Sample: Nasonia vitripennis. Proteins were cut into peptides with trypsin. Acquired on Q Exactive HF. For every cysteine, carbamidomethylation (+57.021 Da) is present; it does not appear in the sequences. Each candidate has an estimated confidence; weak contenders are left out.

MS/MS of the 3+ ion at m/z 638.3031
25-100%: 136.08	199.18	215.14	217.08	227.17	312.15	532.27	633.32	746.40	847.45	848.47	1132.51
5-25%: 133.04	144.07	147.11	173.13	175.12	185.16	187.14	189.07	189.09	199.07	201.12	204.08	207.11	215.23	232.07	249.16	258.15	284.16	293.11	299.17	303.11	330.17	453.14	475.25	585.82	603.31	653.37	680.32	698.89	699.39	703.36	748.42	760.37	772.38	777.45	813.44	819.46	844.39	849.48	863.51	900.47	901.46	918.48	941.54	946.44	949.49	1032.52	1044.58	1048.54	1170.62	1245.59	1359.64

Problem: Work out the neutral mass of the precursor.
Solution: It comes to 1911.887 Da, via (m/z − 1.00728) × 3.

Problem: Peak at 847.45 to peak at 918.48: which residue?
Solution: A residue mass of 71.04, that of alanine (A), matches the observed gap of 71.03.

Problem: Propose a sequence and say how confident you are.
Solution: {"DTLYECVNATITGAQEK": "99%"}

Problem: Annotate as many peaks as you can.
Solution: 633.32 = y6+; 532.27 = y5+; 746.40 = y7+; 312.15 = b3-H2O+; 136.08 = imm. Y; 847.45 = y8+; 215.14 = int(TL); 217.08 = b2+; 187.14 = int(TL-CO); 330.17 = b3+; 147.11 = y1+; 189.09 = a2+; 901.46 = y9-NH3+; 918.48 = y9+; 199.07 = b2-H2O+; 133.04 = imm. C(cam); 258.15 = y2-H2O+; 453.14 = int(YEC); 900.47 = y9-H2O+; 293.11 = int(YE); 475.25 = y4+

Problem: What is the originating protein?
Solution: Large ribosomal subunit protein uL1 (100115429, A0A7M7GFF0), residues 8 to 24.